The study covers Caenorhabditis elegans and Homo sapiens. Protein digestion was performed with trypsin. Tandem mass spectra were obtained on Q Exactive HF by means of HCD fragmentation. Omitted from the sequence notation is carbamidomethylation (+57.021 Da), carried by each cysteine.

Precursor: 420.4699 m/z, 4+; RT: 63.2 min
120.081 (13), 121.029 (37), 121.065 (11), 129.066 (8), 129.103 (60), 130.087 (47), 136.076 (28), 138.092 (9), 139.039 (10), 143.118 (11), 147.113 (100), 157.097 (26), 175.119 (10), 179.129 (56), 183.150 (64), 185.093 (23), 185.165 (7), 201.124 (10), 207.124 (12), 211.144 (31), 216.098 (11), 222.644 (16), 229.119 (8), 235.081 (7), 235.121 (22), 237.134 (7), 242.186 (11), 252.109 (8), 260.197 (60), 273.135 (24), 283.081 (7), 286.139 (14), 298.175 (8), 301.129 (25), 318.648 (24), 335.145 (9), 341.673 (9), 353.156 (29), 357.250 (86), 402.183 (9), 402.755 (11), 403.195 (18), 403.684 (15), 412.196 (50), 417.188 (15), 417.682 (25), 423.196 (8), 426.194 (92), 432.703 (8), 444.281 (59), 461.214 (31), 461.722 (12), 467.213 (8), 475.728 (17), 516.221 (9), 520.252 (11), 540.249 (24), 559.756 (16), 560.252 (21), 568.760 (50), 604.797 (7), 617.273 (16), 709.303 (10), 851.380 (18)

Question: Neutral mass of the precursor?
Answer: First m/z − 1.00728, then × 4: 1677.850 Da.

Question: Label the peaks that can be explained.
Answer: y1 +K (147.113) | y2 +L (260.197) | y3 +P (357.250) | y3²⁺ (179.129) | y4 +S (444.281) | y4²⁺ (222.644) | b2 +TN (216.098) | b3 +H (353.156) | b4 +Y (516.221) | b5 +T (617.273) | b7 +PH (851.380) | b7²⁺ (426.194) | b8²⁺ +V (475.728) | b9²⁺ +E (540.249) | b10²⁺ +G (568.760) | y1-H2O (129.103) | y1-NH3 (130.087) | y2-H2O (242.186) | b3-H2O (335.145) | b7-H2O²⁺ (417.188) | b7-NH3²⁺ (417.682) | b8-NH3²⁺ (467.213) | b10-H2O²⁺ (559.756) | b10-NH3²⁺ (560.252) | int(GV) (157.097) | int(PL-CO) (183.150) | int(SP) (185.093) | int(VE-CO) (201.124) | int(PH-CO) (207.124) | int(PL) (211.144) | int(VE) (229.119) | int(PH) (235.121) | int(HV) (237.134) | int(NH) (252.109) | int(HY-CO) (273.135) | int(VEG) (286.139) | int(SPL) (298.175) | int(HY) (301.129) | int(HVEG) (423.196) | int(PHVEG) (520.252) | imm. Y (136.076)

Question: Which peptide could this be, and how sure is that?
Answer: TNHYTPHVEGVSPLK
Conf.: confident